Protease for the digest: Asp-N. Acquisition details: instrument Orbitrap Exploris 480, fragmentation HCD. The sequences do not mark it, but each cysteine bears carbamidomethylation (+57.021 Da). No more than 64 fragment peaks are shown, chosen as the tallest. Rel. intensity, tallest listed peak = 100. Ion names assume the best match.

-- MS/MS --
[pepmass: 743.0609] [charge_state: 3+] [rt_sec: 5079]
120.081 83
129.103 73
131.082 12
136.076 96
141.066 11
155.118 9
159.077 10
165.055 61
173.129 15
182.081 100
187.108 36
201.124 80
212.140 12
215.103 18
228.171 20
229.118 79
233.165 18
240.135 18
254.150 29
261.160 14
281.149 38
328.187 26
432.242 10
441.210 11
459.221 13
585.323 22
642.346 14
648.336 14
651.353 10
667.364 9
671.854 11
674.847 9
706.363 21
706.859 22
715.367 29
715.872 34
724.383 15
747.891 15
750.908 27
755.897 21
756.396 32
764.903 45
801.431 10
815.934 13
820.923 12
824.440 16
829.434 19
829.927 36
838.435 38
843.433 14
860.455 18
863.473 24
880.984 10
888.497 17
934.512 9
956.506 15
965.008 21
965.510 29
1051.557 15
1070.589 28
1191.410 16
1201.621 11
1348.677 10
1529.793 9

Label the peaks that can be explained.
182.081 -> y1+ +Y | 281.149 -> y2+ +V | 229.118 -> b2+ +DI | 328.187 -> b3+ +V | 585.323 -> b5+ +KE | 642.346 -> b6+ +G | 1070.589 -> b10+ | 671.854 -> b13++ +GTN | 715.367 -> b14++ +S | 764.903 -> b15++ +V | 838.435 -> b16++ +F | 706.363 -> b14-H2O++ | 706.859 -> b14-NH3++ | 755.897 -> b15-H2O++ | 756.396 -> b15-NH3++ | 829.434 -> b16-H2O++ | 829.927 -> b16-NH3++ | 965.008 -> b19-H2O++ | 965.510 -> b19-NH3++ | 201.124 -> a2+ | 131.082 -> internal GT-CO | 141.066 -> internal GT-H2O | 159.077 -> internal GT | 187.108 -> internal SV | 228.171 -> internal VK | 233.165 -> internal FL-CO | 261.160 -> internal FL | 120.081 -> imm. F | 136.076 -> imm. Y | 715.872 -> b14++ 13C

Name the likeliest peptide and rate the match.
DIVKEGSNKVGTNSVFLGTVY (99%)

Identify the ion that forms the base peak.
For m/z 182.081, the assignment is y1+: the last residue (Y), charge 1+.

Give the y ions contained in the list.
y1 and y2.

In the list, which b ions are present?
b2, b3, b5, b6, b10, b13, b14, b15 and b16.